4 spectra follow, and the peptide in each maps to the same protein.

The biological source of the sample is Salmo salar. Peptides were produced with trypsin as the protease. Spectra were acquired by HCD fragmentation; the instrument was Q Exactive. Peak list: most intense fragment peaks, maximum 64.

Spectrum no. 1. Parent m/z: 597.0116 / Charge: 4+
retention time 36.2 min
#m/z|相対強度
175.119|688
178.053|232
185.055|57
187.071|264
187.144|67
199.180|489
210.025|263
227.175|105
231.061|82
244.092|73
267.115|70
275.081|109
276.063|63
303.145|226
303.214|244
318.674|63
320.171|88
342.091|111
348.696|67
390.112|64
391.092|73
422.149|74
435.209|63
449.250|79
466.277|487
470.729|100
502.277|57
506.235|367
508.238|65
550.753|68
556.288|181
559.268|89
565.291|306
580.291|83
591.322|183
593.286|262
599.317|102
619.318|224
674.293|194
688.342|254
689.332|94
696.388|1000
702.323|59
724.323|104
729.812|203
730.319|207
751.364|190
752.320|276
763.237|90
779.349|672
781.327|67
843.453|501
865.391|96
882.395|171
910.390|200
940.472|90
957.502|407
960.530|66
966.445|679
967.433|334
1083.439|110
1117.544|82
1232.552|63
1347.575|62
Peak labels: y(1)+ +R at 175.119, y(2)+ +K at 303.214, y(3)+ +Y at 466.277, y(5)+ +VM at 696.388, y(5)++ at 348.696, y(6)+ +F at 843.453, y(7)+ +N at 957.502, y(8)++ +C(cam) at 559.268, y(9)+ +D at 1232.552, y(10)+ +D at 1347.575, y(10)++ at 674.293, b(2)+ +DA at 187.071, b(4)+ +YR at 506.235, b(5)+ +L at 619.318, b(6)+ +C(cam) at 779.349, b(7)+ +M at 910.390, y(3)-NH3+ at 449.250, y(4)-NH3+ at 580.291, y(7)-NH3+ at 940.472, y(8)-NH3++ at 550.753, y(11)-NH3++ at 729.812, a(5)+ at 591.322, a(7)+ at 882.395, int DD at 231.061, int QD at 244.092, int C(cam)N at 275.081, int DC(cam) at 276.063, int YR at 320.171, int DDC(cam) at 391.092, int C(cam)NF at 422.149, int YRLC(cam) at 593.286, y(11)-NH3++ M+1 at 730.319
ID: DAYRLC(cam)MQDDC(cam)NFVMYKR
ID confidence: 0.99
Next best: none in contention

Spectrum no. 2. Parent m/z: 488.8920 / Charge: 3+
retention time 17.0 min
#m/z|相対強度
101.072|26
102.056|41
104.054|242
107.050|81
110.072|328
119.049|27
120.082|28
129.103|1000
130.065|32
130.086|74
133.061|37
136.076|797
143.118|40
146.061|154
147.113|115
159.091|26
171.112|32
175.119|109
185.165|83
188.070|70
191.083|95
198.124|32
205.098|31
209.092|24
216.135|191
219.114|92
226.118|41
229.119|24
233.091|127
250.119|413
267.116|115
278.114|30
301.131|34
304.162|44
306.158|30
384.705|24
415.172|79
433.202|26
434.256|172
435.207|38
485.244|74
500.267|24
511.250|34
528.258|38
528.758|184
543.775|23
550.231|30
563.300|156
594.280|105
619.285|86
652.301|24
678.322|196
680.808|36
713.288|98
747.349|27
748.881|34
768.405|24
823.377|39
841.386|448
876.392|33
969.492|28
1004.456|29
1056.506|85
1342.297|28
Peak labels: y(1)+ +K at 147.113, y(3)+ +MR at 434.256, y(4)+ +E at 563.300, y(5)+ +D at 678.322, y(6)+ +Y at 841.386, y(7)+ +K at 969.492, y(7)++ at 485.244, y(8)+ +S at 1056.506, y(8)++ at 528.758, y(9)++ +M at 594.280, b(2)+ +NY at 278.114, y(1)-H2O+ at 129.103, y(1)-NH3+ at 130.086, y(6)-H2O+ at 823.377, a(2)+ at 250.119, int SK-H2O at 198.124, int SK at 216.135, Imm-E at 102.056, Imm-M at 104.054, Imm-Y at 136.076
ID: NYMSKYDEMRK
ID confidence: 0.99
Next best: none in contention

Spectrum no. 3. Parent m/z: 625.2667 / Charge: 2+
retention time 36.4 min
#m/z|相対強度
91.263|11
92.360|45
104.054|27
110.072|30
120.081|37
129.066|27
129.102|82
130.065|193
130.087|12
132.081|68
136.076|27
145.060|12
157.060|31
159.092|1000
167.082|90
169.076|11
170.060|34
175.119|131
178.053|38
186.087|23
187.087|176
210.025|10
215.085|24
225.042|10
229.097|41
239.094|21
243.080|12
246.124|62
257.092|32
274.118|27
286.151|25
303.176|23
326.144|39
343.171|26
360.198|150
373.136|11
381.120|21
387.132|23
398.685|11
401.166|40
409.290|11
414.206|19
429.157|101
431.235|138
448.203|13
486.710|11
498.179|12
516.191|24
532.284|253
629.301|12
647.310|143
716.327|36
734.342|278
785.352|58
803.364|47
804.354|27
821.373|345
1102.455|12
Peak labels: y(1)+ +R at 175.119, y(2)+ +Q at 303.176, y(3)+ +G at 360.198, y(4)+ +A at 431.235, y(5)+ +T at 532.284, y(6)+ +D at 647.310, y(7)+ +S at 734.342, y(8)+ +S at 821.373, b(2)+ +(pyro)-QM at 243.080, b(3)+ +W at 429.157, b(4)+ +S at 516.191, y(2)-NH3+ at 286.151, y(3)-NH3+ at 343.171, y(4)-NH3+ at 414.206, y(6)-H2O+ at 629.301, y(7)-H2O+ at 716.327, y(8)-H2O+ at 803.364, y(8)-NH3+ at 804.354, b(4)-H2O+ at 498.179, a(2)+ at 215.085, a(3)+ at 401.166, int AG at 129.066, int GQ at 186.087, int WS-CO at 246.124, int WS at 274.118, Imm-M at 104.054, Imm-W at 159.092
ID: (pyro)-QMWSSDTAGQR
ID confidence: 0.99
Next best: none in contention

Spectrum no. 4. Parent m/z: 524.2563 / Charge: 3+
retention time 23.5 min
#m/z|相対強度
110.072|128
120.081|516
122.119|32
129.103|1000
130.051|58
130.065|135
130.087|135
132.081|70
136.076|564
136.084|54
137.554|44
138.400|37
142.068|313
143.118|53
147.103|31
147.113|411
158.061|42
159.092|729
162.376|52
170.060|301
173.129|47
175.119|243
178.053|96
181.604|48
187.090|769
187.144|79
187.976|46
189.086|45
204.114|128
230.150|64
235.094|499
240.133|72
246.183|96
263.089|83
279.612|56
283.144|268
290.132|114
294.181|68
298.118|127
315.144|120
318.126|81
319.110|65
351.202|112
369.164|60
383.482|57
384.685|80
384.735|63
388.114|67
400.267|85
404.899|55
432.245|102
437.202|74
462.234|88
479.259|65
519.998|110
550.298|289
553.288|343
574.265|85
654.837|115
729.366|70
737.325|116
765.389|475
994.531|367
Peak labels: y(1)+ +K at 147.113, y(2)+ +F at 294.181, y(3)+ +G at 351.202, y(4)+ +Q at 479.259, y(4)++ at 240.133, y(5)+ +A at 550.298, y(7)+ +SQ at 765.389, y(9)+ +TK at 994.531, y(11)++ +WQ at 654.837, b(2)+ +MM at 263.089, y(1)-H2O+ at 129.103, y(1)-NH3+ at 130.087, y(4)-NH3+ at 462.234, y(10)-NH3++ at 553.288, a(2)+ at 235.094, int TK at 230.150, int MW-CO at 290.132, int WQ at 315.144, int MW at 318.126, Imm-F at 120.081, Imm-W at 159.092
ID: MMWQTKSQAQGFK
ID confidence: 0.99
Next best: none in contention

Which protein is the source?
Mannose-specific lectin (LOC106597230, A0A1S3QW80).

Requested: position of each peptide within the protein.
NYMSKYDEMRK (4-14), QMWSSDTAGQR (42-52), DAYRLCMQDDCNFVMYKR (53-70), MMWQTKSQAQGFK (74-86).

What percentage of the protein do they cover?
Residue count: 53 covered of 118 total (45%).